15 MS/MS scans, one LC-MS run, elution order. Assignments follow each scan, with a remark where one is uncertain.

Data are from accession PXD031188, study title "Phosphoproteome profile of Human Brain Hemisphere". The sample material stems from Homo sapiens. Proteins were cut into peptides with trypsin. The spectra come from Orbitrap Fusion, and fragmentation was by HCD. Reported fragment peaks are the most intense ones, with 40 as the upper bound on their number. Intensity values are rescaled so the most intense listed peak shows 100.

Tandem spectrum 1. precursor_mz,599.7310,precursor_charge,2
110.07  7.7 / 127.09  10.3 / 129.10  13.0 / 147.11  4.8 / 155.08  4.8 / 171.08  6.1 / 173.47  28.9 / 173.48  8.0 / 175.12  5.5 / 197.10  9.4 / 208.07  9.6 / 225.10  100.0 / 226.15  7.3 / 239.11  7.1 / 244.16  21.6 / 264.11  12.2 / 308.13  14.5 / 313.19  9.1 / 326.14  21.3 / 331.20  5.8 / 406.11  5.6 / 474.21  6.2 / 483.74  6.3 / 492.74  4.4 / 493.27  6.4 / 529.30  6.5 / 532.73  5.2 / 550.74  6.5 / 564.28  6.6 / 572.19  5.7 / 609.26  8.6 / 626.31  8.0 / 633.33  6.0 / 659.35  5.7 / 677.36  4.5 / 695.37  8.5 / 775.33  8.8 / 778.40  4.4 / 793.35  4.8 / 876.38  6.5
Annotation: 147.11 y1 | 244.16 y2 | 331.20 y3 | 529.30 y5 | 793.35 y7 | 225.10 b2 | 406.11 b3 | 129.10 y1-H2O | 226.15 y2-H2O | 313.19 y3-H2O | 695.37 y7-H3PO4 | 775.33 y7-H2O | 876.38 y8-H3PO4 | 308.13 b3-H3PO4 | 572.19 b5-H3PO4 | 197.10 a2 | 550.74 parent-H3PO4²⁺ | 110.07 imm(H)
Leading candidate: SHT(ph)PS(ph)PTSPK (confidence 80%); SHT(ph)PSPTS(ph)PK (confidence 15%)
The fragments leave the site open.

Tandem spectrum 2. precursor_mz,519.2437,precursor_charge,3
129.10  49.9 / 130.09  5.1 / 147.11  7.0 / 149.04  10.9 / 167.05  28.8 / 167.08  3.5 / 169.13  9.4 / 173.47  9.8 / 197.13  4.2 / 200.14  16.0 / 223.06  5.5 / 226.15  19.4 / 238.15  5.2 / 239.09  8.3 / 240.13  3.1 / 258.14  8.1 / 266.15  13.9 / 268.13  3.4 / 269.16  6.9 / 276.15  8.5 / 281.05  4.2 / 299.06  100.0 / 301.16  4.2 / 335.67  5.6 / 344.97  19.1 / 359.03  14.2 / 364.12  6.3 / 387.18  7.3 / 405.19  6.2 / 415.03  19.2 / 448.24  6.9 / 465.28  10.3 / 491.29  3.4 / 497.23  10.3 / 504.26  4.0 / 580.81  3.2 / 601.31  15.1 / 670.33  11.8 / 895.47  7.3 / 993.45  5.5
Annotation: 147.11 y1 | 276.15 y2 | 405.19 y3 | 504.26 y4 | 601.31 y5 | 301.16 y5²⁺ | 497.23 y8²⁺ | 200.14 b2 | 129.10 y1-H2O | 130.09 y1-NH3 | 258.14 y2-H2O | 387.18 y3-H2O | 670.33 y6-H3PO4 | 335.67 y6-H3PO4²⁺ | 895.47 y8-H3PO4 | 448.24 y8-H3PO4²⁺ | 269.16 b3-H3PO4 | 465.28 b5-H3PO4 | 364.12 int. S(ph)PV
Leading candidate: AKS(ph)PVPKS(ph)PVEEK (confidence 99%)

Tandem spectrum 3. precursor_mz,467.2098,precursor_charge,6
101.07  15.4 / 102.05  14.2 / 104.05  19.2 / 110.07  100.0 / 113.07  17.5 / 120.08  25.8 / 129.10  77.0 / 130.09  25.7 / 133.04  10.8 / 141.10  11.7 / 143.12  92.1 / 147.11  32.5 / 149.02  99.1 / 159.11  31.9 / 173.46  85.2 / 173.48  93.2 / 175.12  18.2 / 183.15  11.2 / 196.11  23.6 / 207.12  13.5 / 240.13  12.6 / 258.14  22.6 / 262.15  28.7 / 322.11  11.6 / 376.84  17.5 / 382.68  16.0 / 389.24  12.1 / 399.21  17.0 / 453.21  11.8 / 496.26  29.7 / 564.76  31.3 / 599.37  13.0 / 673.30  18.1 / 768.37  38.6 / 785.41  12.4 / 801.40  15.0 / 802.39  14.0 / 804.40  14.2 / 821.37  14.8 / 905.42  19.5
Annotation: 175.12 y1 | 262.15 y2 | 399.21 y3 | 496.26 y4 | 768.37 y7 | 905.42 y8 | 453.21 y8²⁺ | 804.40 b7 | 564.76 y11-H3PO4²⁺ | 322.11 b3-H2O | 673.30 b6-H2O | 101.07 imm(Q) | 102.05 imm(E) | 104.05 imm(M) | 110.07 imm(H)
Leading candidate: DSHHTLLHQEGMSVGS(ph)PHGSQPHSR (confidence 85%)

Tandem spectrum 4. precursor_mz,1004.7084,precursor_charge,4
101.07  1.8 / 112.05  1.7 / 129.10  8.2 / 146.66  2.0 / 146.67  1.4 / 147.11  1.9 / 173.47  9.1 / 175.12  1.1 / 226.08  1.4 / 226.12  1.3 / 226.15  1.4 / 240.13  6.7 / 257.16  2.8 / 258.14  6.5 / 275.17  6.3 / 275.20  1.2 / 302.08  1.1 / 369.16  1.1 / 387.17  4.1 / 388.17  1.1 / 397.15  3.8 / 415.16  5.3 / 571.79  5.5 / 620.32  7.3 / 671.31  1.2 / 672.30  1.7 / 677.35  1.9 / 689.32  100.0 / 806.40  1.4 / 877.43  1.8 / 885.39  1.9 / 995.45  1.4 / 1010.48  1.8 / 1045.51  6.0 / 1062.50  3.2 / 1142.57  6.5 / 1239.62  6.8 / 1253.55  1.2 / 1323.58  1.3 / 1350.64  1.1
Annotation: 175.12 y1 | 677.35 y6 | 806.40 y7 | 877.43 y8 | 1045.51 y10 | 1142.57 y11 | 571.79 y11²⁺ | 1239.62 y12 | 620.32 y12²⁺ | 1062.50 y20²⁺ | 1253.55 y34³⁺ | 258.14 b2 | 1350.64 y13-NH3 | 240.13 b2-H2O | 101.07 imm(Q)
Leading candidate: EKPKEVAENQQNQS(ph)SDPEEEKGSQPPPAAESQSSLR (confidence 45%); EKPKEVAENQQNQSS(ph)DPEEEKGSQPPPAAESQSSLR (confidence 40%)
The fragments leave the site open.

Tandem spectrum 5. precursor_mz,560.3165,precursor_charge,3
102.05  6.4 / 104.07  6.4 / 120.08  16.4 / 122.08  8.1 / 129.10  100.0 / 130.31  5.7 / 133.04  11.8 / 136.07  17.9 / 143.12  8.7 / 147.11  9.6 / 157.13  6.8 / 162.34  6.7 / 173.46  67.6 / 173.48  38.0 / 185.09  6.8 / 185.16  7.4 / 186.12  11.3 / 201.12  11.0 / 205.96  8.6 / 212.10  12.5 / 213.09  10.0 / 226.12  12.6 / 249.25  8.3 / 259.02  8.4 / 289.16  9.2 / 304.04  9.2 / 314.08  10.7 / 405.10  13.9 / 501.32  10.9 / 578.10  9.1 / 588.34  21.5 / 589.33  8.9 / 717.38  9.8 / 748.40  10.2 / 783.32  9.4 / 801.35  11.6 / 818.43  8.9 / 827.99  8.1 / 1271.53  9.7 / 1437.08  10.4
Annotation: nothing assigned
Leading candidate: unassigned

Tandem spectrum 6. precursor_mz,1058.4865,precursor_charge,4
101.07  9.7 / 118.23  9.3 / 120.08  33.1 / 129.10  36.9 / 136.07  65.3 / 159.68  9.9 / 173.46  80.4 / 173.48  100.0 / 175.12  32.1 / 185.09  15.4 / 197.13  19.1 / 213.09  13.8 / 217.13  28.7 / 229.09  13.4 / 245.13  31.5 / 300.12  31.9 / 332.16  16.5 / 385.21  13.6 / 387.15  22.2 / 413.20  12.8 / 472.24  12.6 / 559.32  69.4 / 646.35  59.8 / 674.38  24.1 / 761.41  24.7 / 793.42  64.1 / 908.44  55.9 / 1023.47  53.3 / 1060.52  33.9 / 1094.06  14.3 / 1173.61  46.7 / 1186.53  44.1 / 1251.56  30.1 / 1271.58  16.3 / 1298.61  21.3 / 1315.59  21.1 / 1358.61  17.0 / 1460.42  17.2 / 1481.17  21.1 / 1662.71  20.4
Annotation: 175.12 y1 | 559.32 y5 | 646.35 y6 | 793.42 y7 | 908.44 y8 | 1023.47 y9 | 1186.53 y10 | 1662.71 y14 | 674.38 b6 | 761.41 b7 | 1060.52 b10 | 1173.61 b11 | 1358.61 y25-H3PO4²⁺ | 185.09 int. SP | 213.09 int. PD | 217.13 int. PF-CO | 245.13 int. PF | 300.12 int. PSD | 332.16 int. PFS | 385.21 int. ISPS | 387.15 int. SPSD | 413.20 int. PSDI | 101.07 imm(Q) | 120.08 imm(F) | 136.07 imm(Y)
Leading candidate: VKEFGISPSDIPFSQGSGSRPDLS(ph)PSYEYDDFSPSVTR (confidence 50%); VKEFGISPSDIPFSQGS(ph)GSRPDLSPSYEYDDFSPSVTR (confidence 10%); VKEFGISPSDIPFS(ph)QGSGSRPDLSPSYEYDDFSPSVTR (confidence 10%); VKEFGISPSDIPFSQGSGS(ph)RPDLSPSYEYDDFSPSVTR (confidence 10%)
The fragments leave the site open.

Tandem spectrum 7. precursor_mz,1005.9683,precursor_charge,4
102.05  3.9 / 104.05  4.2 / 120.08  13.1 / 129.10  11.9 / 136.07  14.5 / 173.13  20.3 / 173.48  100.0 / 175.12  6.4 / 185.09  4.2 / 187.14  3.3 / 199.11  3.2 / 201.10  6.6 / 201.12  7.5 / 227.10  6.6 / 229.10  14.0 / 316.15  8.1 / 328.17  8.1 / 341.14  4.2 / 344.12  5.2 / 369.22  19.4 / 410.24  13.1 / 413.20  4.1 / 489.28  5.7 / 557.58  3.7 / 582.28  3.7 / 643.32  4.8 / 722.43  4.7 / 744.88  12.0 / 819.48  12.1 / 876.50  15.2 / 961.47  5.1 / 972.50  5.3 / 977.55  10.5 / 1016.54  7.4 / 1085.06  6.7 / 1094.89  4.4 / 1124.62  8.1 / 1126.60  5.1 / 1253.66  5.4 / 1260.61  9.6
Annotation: 175.12 y1 | 369.22 y3 | 722.43 y6 | 819.48 y7 | 410.24 y7²⁺ | 876.50 y8 | 977.55 y9 | 489.28 y9²⁺ | 1124.62 y10 | 1253.66 y11 | 1085.06 y19²⁺ | 201.12 b2 | 316.15 b3 | 413.20 b4 | 643.32 b6 | 1126.60 y20-H3PO4²⁺ | 173.13 a2 | 199.11 int. PE-CO | 201.10 int. PM-CO | 227.10 int. PE | 229.10 int. PM | 328.17 int. PMV | 344.12 int. DPM | 102.05 imm(E) | 104.05 imm(M) | 120.08 imm(F) | 136.07 imm(Y)
Leading candidate: SLDPMVYMNDKS(ph)PLT(ph)PEKEVGYLEFTGPPQKPPR (confidence 75%); SLDPMVY(ph)MNDKSPLT(ph)PEKEVGYLEFTGPPQKPPR (confidence 5%); SLDPMVY(ph)MNDKS(ph)PLTPEKEVGYLEFTGPPQKPPR (confidence 5%)
The fragments leave the site open.

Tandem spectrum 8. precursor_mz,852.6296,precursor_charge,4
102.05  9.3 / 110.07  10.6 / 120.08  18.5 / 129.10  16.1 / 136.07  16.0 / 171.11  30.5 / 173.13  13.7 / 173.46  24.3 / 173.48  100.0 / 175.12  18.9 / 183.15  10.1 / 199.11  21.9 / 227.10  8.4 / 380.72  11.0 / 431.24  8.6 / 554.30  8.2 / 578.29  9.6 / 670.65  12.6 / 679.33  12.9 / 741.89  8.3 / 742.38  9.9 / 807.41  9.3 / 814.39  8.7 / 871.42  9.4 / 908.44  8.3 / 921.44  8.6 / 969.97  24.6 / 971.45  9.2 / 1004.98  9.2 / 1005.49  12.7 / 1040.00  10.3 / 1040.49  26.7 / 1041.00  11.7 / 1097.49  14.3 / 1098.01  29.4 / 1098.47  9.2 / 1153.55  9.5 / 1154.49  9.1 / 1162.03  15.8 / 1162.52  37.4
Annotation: 175.12 y1 | 554.30 y4 | 814.39 y6 | 921.44 y15²⁺ | 969.97 y16²⁺ | 199.11 b2 | 1040.00 y18-H3PO4²⁺ | 1097.49 y19-H3PO4²⁺ | 1162.03 y20-H3PO4²⁺ | 679.33 b7-H3PO4 | 1098.47 b10-H2O | 171.11 a2 | 102.05 imm(E) | 110.07 imm(H) | 1162.52 y20-H3PO4²⁺ M+1
Leading candidate: TPPSNLS(ph)PIEDAS(ph)PTEELRQAAEMEELHR (confidence 70%); TPPS(ph)NLSPIEDAS(ph)PTEELRQAAEMEELHR (confidence 15%)
The fragments leave the site open.

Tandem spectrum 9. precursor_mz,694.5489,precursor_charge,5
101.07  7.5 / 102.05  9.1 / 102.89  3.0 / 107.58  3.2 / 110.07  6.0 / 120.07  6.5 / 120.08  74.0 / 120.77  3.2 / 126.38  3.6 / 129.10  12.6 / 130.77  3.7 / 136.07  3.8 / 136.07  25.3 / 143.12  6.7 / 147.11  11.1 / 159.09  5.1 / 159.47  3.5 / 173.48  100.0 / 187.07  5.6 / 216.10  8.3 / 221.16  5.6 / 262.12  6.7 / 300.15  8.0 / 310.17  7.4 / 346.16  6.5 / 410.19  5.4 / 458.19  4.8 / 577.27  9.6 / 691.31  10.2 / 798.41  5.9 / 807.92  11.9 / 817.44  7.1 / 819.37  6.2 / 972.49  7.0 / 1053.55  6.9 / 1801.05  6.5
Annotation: 147.11 y1 | 310.17 y2 | 817.44 y6 | 1053.55 y8 | 807.92 y13²⁺ | 577.27 b4 | 691.31 b5 | 346.16 b5²⁺ | 819.37 b6 | 410.19 b6²⁺ | 129.10 y1-H2O | 187.07 int. GE | 216.10 int. SQ | 262.12 int. GGF | 300.15 int. EAV | 101.07 imm(Q) | 102.05 imm(E) | 110.07 imm(H) | 120.08 imm(F) | 136.07 imm(Y) | 159.09 imm(W)
Leading candidate: YRQENQEAVGGFFSQIGELYVVHHLWAYK (confidence 90%)

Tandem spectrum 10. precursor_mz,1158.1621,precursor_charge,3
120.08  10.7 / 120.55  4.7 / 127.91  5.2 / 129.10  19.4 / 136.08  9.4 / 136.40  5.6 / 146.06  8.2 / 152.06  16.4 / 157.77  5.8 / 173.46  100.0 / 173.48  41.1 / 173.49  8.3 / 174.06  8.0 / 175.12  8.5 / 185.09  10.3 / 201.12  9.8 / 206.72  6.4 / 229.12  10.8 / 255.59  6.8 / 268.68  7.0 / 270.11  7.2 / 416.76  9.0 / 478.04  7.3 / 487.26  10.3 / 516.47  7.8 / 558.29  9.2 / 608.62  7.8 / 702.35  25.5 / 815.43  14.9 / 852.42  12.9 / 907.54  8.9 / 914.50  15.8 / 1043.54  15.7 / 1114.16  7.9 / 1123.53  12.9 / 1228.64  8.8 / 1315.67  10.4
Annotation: 175.12 y1 | 487.26 y5 | 558.29 y6 | 702.35 y8 | 815.43 y9 | 914.50 y10 | 1043.54 y11 | 1228.64 y13 | 1315.67 y14 | 1123.53 y22²⁺ | 174.06 b1 | 146.06 a1
Leading candidate: (ac)-MLDPS(ph)SSEEESDEIVEEESGKEVLGSAPSGAR (confidence 35%); (ac)-MLDPSSS(ph)EEESDEIVEEESGKEVLGSAPSGAR (confidence 25%); (ac)-MLDPSS(ph)SEEESDEIVEEESGKEVLGSAPSGAR (confidence 25%)
The fragments leave the site open.

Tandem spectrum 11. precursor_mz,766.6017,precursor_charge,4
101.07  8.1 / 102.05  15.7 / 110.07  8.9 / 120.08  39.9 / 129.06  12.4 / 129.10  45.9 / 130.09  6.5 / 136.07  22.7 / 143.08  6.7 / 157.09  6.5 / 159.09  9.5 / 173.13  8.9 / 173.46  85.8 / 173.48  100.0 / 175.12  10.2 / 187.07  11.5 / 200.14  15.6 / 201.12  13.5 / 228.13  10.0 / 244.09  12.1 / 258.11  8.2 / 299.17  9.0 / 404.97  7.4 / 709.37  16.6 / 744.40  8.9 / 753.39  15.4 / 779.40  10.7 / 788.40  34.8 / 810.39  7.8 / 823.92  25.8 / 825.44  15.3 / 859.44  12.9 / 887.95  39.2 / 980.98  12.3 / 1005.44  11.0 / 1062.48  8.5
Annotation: 175.12 y1 | 709.37 y12²⁺ | 788.40 y14²⁺ | 823.92 y15²⁺ | 859.44 y16²⁺ | 887.95 y17²⁺ | 980.98 y19²⁺ | 779.40 y14-H2O²⁺ | 1005.44 b9-H3PO4 | 244.09 int. GEG | 258.11 int. EGA | 102.05 imm(E) | 120.08 imm(F)
Leading candidate: RLS(ph)LES(ph)EGAGEGAAASPELSALEEAFRR (confidence 90%)

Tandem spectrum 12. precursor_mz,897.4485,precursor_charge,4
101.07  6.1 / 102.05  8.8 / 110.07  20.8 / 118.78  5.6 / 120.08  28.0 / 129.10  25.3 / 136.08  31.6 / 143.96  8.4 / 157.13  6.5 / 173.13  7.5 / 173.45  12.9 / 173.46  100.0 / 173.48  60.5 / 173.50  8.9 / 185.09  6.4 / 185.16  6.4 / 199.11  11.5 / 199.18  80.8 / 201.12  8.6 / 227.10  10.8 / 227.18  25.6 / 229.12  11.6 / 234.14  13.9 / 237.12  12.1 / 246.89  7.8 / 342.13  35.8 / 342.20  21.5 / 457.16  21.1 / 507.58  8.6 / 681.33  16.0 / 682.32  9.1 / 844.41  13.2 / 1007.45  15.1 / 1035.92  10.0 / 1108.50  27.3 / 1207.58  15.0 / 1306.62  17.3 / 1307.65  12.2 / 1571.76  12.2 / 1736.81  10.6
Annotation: 234.14 y2 | 681.33 y5 | 844.41 y6 | 1007.45 y7 | 1108.50 y8 | 1207.58 y9 | 227.18 b2 | 342.20 b3 | 129.10 y1-H2O | 199.18 a2 | 173.13 int. IS-CO | 199.11 int. PE-CO | 201.12 int. IS | 227.10 int. PE | 229.12 int. LD | 342.13 int. DPE | 457.16 int. DPED | 102.05 imm(E) | 110.07 imm(H) | 120.08 imm(F) | 136.08 imm(Y)
Leading candidate: LLDPEDISVDHPDEKSIITYVVTYYHYFSK (confidence 90%)

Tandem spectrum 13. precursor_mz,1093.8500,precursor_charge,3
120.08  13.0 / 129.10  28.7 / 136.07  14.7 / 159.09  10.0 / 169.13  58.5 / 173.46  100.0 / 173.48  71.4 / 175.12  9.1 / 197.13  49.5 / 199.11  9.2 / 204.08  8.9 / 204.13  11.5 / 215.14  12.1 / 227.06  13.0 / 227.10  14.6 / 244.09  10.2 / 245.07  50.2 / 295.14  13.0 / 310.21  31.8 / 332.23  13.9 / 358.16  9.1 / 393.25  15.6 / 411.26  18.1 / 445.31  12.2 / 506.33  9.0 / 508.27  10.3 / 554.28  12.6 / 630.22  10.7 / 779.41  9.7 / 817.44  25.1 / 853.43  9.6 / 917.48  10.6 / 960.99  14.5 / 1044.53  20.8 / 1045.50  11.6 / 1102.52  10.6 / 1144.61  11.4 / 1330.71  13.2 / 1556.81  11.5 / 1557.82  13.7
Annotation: 204.13 y2 | 332.23 y3 | 445.31 y4 | 817.44 y7 | 1144.61 y10 | 1330.71 y12 | 1556.81 y14 | 1102.52 y20²⁺ | 245.07 b2 | 358.16 b3 | 554.28 b5 | 129.10 y1-H2O | 1045.50 y19-NH3²⁺ | 227.06 b2-H2O | 310.21 int. LPV | 1557.82 y14 M+1
Leading candidate: EDLPVIT(ph)IDPASPQS(ph)PESVDLVNEELKGK (confidence 40%); EDLPVIT(ph)IDPAS(ph)PQSPESVDLVNEELKGK (confidence 30%); EDLPVITIDPAS(ph)PQS(ph)PESVDLVNEELKGK (confidence 20%)
The fragments leave the site open.

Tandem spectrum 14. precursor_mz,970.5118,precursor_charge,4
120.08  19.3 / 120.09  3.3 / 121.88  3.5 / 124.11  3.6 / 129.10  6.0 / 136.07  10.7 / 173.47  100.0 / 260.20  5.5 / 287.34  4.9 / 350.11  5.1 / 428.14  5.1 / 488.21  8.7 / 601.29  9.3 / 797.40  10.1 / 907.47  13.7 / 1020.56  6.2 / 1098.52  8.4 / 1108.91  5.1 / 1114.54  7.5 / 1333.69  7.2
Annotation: 260.20 y2 | 907.47 y8 | 1020.56 y9 | 488.21 b4 | 601.29 b5 | 797.40 b7 | 1098.52 b9 | 129.10 y1-H2O | 120.08 imm(F) | 136.07 imm(Y)
Leading candidate: RTDDIPVWDQEFLKVDQGTLFELILAANYLDIK (confidence 60%)

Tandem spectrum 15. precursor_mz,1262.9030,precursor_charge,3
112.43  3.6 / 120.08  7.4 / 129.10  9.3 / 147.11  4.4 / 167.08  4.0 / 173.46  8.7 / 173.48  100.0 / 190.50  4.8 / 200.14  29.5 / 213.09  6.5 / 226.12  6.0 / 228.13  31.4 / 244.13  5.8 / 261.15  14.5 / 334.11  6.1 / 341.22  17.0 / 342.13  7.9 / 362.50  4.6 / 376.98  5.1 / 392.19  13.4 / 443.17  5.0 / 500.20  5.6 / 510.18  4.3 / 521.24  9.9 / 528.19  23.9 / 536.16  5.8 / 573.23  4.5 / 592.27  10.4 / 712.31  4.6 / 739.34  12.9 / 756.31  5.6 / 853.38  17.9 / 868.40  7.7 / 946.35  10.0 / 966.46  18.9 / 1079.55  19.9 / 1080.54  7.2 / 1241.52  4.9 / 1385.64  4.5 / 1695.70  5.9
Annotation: 147.11 y1 | 261.15 y2 | 392.19 y3 | 521.24 y4 | 592.27 y5 | 739.34 y6 | 853.38 y7 | 966.46 y8 | 1079.55 y9 | 228.13 b2 | 341.22 b3 | 868.40 b8 | 129.10 y1-H2O | 244.13 y2-NH3 | 200.14 a2 | 213.09 int. PD | 342.13 int. PDE | 443.17 int. EPTD | 528.19 int. PDEGE | 120.08 imm(F)
Leading candidate: NILPDEGEPTDEETTGDISDSMDFVLLNFAEMNK (confidence 90%)